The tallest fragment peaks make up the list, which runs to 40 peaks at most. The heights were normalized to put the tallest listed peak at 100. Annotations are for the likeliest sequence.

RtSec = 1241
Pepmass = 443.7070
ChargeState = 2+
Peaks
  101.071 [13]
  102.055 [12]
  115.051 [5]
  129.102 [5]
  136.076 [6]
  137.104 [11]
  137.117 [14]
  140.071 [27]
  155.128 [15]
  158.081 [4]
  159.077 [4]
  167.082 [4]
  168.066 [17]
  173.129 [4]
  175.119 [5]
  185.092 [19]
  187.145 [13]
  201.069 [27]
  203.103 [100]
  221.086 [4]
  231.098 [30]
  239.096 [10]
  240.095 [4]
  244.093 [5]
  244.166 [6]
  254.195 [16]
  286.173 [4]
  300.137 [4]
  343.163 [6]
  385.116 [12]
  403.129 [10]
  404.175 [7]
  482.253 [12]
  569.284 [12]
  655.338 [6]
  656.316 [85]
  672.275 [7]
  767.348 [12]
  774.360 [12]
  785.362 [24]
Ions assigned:
y1	175.119
y4	569.284
y5	656.316
y6	785.362
b2	231.098
y6-H2O	767.348
a2	203.103
imm(Q)	101.071
imm(E)	102.055
Best match: TESQHER
Chance of being right: 0.95
Mods: none | Chemical formula: C34H55N13O15 | Calculated monoisotopic mass: 885.3941 Da | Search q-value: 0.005 | Source protein: Isoform 2 of Serine/threonine-protein kinase TAO2 (TAOK2, Q9UL54-2) | Protein positions: 851-857

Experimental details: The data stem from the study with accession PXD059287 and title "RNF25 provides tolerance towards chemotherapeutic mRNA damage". Species: Homo sapiens. The sample: strain: HAP1; material: cells; dose: 5 µM; time: 4 hours; extract: diGly (ubiquitin remnant) peptide enrichment. The digesting enzyme was trypsin. The measurements used Q Exactive Plus as the mass spectrometer and HCD for fragmentation.